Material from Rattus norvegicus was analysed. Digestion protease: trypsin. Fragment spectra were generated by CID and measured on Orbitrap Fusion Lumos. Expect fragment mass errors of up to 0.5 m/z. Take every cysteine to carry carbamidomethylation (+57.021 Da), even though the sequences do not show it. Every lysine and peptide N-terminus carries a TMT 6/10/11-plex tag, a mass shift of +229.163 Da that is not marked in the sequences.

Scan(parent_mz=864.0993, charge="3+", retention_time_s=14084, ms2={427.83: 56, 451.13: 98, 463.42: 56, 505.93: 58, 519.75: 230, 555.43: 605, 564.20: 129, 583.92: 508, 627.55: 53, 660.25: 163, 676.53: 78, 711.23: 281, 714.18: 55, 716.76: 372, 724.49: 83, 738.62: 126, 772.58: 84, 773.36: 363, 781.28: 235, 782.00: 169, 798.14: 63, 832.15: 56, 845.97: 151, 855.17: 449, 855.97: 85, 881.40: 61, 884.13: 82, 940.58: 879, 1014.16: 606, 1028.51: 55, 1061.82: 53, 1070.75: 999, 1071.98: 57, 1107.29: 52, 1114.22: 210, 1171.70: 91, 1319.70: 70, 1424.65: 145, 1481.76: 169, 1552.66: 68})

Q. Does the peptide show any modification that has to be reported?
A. No, none.

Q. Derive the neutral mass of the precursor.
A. In daltons, 2589.276, from (m/z − 1.00728) × 3.

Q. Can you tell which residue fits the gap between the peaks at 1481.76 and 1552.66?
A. Observed difference: 70.90. Matching residue: alanine (A). Residue mass: 71.04.

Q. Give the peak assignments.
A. 1070.75 b(18)²⁺, 940.58 b(16)²⁺, 1014.16 b(17)²⁺, 555.43 b(8)²⁺, 583.92 b(9)²⁺, 855.17 b(14)²⁺, 773.36 b(13)-NH3²⁺ or b(13)-H2O²⁺, 711.23 y(6), 519.75 b(7)²⁺, 1114.22 b(19)²⁺, 782.00 b(13)²⁺, 1481.76 y(14), 1424.65 y(13), 564.20 y(5), 451.13 y(4), 1171.70 b(20)²⁺, 724.49 b(12)²⁺, 884.13 b(15)²⁺, 1552.66 y(15), 881.40 y(8), 463.42 b(6)²⁺, 427.83 b(5)²⁺, 1028.51 y(9), 1061.82 b(18)-H2O²⁺

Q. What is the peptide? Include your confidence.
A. ERIPEALAGPPSDFGLFLSDDD
Confidence in the match: confident, 99%

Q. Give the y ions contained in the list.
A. y4, y5, y6, y8, y9, y13, y14 and y15.